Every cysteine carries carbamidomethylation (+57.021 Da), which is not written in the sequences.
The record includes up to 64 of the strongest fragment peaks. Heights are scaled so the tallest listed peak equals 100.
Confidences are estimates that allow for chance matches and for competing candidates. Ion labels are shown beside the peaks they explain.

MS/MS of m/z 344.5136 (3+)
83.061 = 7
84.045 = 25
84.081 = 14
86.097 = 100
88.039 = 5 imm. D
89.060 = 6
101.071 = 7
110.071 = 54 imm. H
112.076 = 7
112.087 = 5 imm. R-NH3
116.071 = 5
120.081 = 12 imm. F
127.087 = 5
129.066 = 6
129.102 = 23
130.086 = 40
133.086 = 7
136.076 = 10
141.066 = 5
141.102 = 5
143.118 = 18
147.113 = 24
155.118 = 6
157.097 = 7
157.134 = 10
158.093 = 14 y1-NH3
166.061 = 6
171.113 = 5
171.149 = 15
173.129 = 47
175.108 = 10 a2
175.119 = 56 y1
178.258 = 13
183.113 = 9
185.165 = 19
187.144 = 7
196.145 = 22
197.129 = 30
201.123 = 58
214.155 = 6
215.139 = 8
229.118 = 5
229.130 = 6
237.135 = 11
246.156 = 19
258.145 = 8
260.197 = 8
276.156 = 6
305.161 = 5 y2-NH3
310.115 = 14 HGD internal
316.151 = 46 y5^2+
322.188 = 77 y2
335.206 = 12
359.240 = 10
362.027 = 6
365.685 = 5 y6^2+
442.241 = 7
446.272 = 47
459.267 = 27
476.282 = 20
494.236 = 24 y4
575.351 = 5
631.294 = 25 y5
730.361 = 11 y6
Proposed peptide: TTVVHGDFR
Probability: 0.95
Close rivals: none found
Modified residues: none; Precursor mass error: -0.6 ppm; Share of listed intensity explained: 32%; Backbone bonds with an ion: 5 of 8; Protein match: Acyl-CoA dehydrogenase family member 10 (ACAD10, Q6JQN1); Location: 457-465; Observed mass: 1030.519 Da; Order not shown by the fragments: T1-V3, G6-D7

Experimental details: The sample was sourced from Homo sapiens. Sample details: material: cell lysate affinity pull-down; extract: anti-HA pull-down. The protein sample was treated with trypsin for digestion. Recorded with HCD fragmentation (instrument: Orbitrap Fusion Lumos).